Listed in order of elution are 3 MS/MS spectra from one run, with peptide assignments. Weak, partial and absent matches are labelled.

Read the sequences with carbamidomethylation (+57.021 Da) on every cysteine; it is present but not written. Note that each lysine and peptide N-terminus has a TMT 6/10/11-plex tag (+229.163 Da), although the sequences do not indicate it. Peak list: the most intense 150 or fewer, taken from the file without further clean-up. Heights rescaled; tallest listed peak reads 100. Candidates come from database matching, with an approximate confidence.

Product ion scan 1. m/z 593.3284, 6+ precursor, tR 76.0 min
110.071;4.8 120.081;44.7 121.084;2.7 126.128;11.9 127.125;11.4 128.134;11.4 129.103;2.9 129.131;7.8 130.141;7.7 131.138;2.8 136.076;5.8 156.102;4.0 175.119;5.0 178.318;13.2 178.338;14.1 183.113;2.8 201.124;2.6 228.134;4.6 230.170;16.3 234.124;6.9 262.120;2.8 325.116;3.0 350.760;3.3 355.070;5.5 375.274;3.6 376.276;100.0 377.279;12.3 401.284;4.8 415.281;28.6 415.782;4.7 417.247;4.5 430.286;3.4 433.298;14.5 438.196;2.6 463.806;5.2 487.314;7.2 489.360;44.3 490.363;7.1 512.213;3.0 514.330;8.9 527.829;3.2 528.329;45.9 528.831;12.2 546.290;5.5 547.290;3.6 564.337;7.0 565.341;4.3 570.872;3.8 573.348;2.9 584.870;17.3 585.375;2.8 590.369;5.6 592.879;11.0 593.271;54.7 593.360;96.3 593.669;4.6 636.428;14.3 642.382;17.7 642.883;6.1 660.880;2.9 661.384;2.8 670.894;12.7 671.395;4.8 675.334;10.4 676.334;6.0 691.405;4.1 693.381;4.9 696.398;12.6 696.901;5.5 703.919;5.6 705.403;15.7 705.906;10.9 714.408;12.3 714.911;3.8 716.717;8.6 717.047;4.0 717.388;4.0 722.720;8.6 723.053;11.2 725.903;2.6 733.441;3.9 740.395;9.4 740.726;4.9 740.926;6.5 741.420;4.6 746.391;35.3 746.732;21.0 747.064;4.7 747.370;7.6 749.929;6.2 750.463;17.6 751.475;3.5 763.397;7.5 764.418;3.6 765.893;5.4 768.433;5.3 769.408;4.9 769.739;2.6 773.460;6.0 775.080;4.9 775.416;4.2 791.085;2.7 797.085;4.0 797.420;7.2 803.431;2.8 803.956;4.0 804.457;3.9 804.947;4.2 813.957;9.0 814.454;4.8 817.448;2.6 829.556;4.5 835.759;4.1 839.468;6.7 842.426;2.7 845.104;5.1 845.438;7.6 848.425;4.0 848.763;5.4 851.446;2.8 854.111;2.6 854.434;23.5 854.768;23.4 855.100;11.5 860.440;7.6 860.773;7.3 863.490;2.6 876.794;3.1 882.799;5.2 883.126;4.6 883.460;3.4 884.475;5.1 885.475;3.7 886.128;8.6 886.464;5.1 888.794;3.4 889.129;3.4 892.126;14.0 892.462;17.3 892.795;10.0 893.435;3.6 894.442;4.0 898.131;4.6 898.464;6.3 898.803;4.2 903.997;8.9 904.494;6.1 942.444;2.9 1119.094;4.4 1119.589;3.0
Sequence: KIEPELDGSAQVTSHDASTN(-17.03)GLINFIK, fair, 65%
Labelled peaks:
110.071 → imm. H
120.081 → imm. F
121.084 → imm. F isotope
126.128 → reporter ion
127.125 → reporter ion
128.134 → reporter ion
129.131 → reporter ion
130.141 → reporter ion
131.138 → reporter ion
183.113 → VT-H2O internal
201.124 → VT internal
228.134 → QV internal
230.170 → intact tag
234.124 → NF-CO internal
262.120 → NF internal
350.760 → b2 2+
376.276 → y1
377.279 → y1 isotope
415.281 → b3 2+
415.782 → b3 2+ isotope
463.806 → b4 2+
489.360 → y2
490.363 → y2 isotope
528.329 → b5 2+
528.831 → b5 2+ isotope
584.870 → b6 2+
585.375 → b6 2+ isotope
636.428 → y3
642.382 → b7 2+
642.883 → b7 2+ isotope
670.894 → b8 2+
671.395 → b8 2+ isotope
705.403 → b9-H2O 2+
705.906 → b9-H2O 2+ isotope
714.408 → b9 2+
714.911 → b9 2+ isotope
722.720 → b16 3+
723.053 → b16 3+ isotope
733.441 → y4-NH3
740.926 → b10-H2O 2+
746.391 → b17 3+
746.732 → b17 3+ isotope
747.064 → b17 3+ 2nd isotope
749.929 → b10 2+
804.947 → b11-H2O 2+
813.957 → b11 2+
814.454 → b11 2+ isotope
829.556 → b3
860.440 → b21 3+
860.773 → b21 3+ isotope
863.490 → b12 2+
898.131 → b22 3+
898.464 → b22 3+ isotope
898.803 → b22 3+ 2nd isotope
1119.094 → b17 2+
1119.589 → b17 2+ isotope

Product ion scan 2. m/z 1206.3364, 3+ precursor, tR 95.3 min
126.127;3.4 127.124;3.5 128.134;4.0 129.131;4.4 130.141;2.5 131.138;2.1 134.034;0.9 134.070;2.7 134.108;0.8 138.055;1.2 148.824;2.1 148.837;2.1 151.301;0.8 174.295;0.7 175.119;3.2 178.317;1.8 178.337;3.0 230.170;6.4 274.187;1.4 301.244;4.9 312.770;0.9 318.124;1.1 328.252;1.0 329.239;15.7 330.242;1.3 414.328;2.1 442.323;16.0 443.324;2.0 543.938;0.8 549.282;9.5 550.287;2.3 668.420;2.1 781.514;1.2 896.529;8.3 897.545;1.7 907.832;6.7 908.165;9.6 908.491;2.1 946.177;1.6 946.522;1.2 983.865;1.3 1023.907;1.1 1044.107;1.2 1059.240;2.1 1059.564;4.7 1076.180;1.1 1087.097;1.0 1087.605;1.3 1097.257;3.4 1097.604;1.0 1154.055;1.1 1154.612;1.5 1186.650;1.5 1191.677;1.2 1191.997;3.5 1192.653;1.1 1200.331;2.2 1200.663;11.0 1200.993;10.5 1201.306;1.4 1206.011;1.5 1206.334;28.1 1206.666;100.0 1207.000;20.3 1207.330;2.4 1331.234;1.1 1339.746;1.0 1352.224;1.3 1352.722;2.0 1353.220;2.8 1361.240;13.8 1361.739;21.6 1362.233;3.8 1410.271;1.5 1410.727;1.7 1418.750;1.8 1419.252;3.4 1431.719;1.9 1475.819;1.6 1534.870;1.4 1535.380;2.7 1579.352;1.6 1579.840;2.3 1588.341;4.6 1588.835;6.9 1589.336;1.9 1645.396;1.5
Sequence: VIPELN(+0.98)GKLTGMAFRVPTANVSVVDLTCR, good, 90%
Elemental formula: C154[13C]8H272N40[15N]2O46S2; Source protein: Glyceraldehyde-3-phosphate dehydrogenase (GAPDH, P04406); Protein's organism: Homo sapiens; Stretches of unproven order: P3-E4, G7-R15, P17-D25, L26-C28
Labelled peaks:
126.127 → reporter ion
127.124 → reporter ion
128.134 → reporter ion
129.131 → reporter ion
130.141 → reporter ion
131.138 → reporter ion
175.119 → y1
230.170 → intact tag
301.244 → a1
318.124 → y2-NH3
329.239 → b1
330.242 → b1 isotope
414.328 → a2
442.323 → b2
443.324 → b2 isotope
549.282 → y4
550.287 → y4 isotope
668.420 → b4
896.529 → b6
1044.107 → b15 2+
1200.331 → precursor-H2O 3+
1200.663 → precursor-NH3 3+
1200.993 → precursor-NH3 3+ isotope
1206.334 → precursor 3+
1206.666 → precursor 3+ isotope
1207.000 → precursor 3+ 2nd isotope
1207.330 → precursor 3+ 3rd isotope
1352.224 → y23-H2O 2+
1352.722 → y23-H2O 2+ isotope
1353.220 → y23-H2O 2+ 2nd isotope
1361.240 → y23 2+
1361.739 → y23 2+ isotope
1362.233 → y23 2+ 2nd isotope
1418.750 → y24 2+
1419.252 → y24 2+ isotope
1431.719 → y13
1534.870 → b25 2+
1535.380 → b25 2+ isotope
1579.352 → y27-H2O 2+
1579.840 → y27-H2O 2+ isotope
1588.341 → y27 2+
1588.835 → y27 2+ isotope
1589.336 → y27 2+ 2nd isotope

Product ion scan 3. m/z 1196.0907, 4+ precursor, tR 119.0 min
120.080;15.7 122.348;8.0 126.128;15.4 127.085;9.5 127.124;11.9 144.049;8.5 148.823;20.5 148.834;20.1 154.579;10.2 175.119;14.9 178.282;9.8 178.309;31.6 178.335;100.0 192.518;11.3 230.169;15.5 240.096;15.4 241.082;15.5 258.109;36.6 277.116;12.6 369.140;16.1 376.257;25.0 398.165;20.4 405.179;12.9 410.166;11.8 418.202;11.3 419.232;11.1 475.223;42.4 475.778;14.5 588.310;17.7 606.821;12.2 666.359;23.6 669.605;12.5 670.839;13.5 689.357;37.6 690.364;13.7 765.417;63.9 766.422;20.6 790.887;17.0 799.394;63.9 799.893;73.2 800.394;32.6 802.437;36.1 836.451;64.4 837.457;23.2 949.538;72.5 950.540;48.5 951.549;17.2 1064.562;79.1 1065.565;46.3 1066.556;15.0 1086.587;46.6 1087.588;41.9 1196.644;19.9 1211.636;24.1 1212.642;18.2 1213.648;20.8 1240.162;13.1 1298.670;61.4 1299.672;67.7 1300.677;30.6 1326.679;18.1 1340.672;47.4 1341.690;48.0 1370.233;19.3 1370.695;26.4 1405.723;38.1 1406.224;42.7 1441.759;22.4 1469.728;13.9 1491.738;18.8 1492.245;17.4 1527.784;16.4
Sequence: LCYVALDFEQ(+0.98)EMATAASSSSLEKSYELPDGQVITIGNER, speculative, 20%; LCYVALDFEQEMATAASSSSLEKSYELPDGQVITIGNER picked at isotope +1, speculative, 15%
Labelled peaks for the first candidate:
120.080 → imm. F
126.128 → reporter ion
127.124 → reporter ion
175.119 → y1
230.169 → intact tag
277.116 → FE internal
398.165 → PDGQ internal
418.202 → y3
475.223 → y4
588.310 → y5
689.357 → y6
690.364 → y6 isotope
765.417 → b4
766.422 → b4 isotope
802.437 → y7
836.451 → b5
837.457 → b5 isotope
949.538 → b6
950.540 → b6 isotope
951.549 → b6 2nd isotope
1064.562 → b7
1065.565 → b7 isotope
1086.587 → y10
1087.588 → y10 isotope
1211.636 → b8
1212.642 → b8 isotope
1213.648 → b8 2nd isotope
1298.670 → y12
1299.672 → y12 isotope
1300.677 → y12 2nd isotope
1340.672 → b9
1469.728 → b10

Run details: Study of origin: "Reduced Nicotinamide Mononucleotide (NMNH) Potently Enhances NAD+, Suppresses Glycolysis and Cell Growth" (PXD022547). The sample comes from Homo sapiens. Sample conditions: material: cultured cells. The peptides result from digestion with trypsin. Recorded with HCD fragmentation (instrument: Orbitrap Fusion Lumos).